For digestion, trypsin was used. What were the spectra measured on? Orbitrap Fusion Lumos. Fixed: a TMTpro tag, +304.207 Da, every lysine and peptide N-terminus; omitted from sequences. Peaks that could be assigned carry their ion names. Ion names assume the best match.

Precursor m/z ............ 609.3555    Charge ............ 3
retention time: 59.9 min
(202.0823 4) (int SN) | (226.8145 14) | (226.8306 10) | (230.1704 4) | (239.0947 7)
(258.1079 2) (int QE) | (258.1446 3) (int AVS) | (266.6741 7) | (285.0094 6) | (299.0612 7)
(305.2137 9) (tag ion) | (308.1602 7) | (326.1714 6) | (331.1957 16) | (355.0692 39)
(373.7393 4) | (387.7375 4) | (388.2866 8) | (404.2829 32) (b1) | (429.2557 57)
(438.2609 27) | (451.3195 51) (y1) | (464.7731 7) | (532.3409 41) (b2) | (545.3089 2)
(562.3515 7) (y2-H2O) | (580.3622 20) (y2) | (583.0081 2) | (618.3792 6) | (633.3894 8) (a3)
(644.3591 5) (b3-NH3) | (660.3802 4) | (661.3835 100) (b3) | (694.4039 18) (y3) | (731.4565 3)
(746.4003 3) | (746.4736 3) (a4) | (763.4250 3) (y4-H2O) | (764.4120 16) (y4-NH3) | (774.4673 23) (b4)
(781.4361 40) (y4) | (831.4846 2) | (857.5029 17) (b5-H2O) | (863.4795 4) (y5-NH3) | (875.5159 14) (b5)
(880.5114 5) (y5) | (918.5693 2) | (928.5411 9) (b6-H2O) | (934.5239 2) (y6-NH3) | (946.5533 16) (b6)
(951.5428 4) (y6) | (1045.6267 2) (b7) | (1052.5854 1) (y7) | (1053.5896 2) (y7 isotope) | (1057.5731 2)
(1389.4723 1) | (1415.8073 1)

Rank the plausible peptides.
VQEITAVSNEK
Estimated probability: 0.99

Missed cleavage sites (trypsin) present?
None were missed.